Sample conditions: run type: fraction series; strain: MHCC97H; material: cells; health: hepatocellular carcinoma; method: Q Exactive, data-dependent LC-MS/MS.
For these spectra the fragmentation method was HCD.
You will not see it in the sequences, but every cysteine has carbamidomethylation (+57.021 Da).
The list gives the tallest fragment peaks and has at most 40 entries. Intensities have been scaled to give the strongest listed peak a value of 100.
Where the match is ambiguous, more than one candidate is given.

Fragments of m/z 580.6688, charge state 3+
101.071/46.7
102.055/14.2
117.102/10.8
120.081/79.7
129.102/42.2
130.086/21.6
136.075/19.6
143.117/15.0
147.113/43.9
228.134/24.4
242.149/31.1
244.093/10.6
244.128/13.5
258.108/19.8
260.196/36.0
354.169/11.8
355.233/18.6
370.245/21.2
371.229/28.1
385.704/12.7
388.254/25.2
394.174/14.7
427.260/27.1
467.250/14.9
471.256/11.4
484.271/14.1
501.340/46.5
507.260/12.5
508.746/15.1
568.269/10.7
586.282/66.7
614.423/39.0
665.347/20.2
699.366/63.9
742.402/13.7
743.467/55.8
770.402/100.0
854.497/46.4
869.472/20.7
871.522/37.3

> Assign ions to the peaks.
[(101.071, "Q immonium"), (102.055, "E immonium"), (129.102, "y1-H2O"), (130.086, "y1-NH3"), (147.113, "y1"), (228.134, "int. QV"), (242.149, "int. LQ"), (244.093, "int. DQ"), (244.128, "b2"), (258.108, "int. QE"), (260.196, "y2"), (355.233, "int. LLQ"), (370.245, "y3-H2O"), (371.229, "y3-NH3"), (385.704, "b7^2"), (388.254, "y3"), (427.260, "y7-H2O^2"), (471.256, "b4"), (501.340, "y4"), (568.269, "b5-H2O"), (586.282, "b5"), (614.423, "y5"), (699.366, "b6"), (742.402, "a7"), (743.467, "y6"), (770.402, "b7"), (854.497, "y7-NH3"), (869.472, "b8"), (871.522, "y7")]

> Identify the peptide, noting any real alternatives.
{"KDQVDIAVQELLQLK": "99%"}

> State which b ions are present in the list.
b2, b4, b5, b6, b7 and b8.

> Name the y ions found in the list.
y1, y2, y3, y4, y5, y6 and y7.

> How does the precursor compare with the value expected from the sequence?
The expected m/z is 580.6682, making the error +1.0 ppm.

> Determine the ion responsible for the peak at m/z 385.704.
m/z 385.704 is due to b7^2, that is, the first 7 residues (KDQVDIA), charge 2+.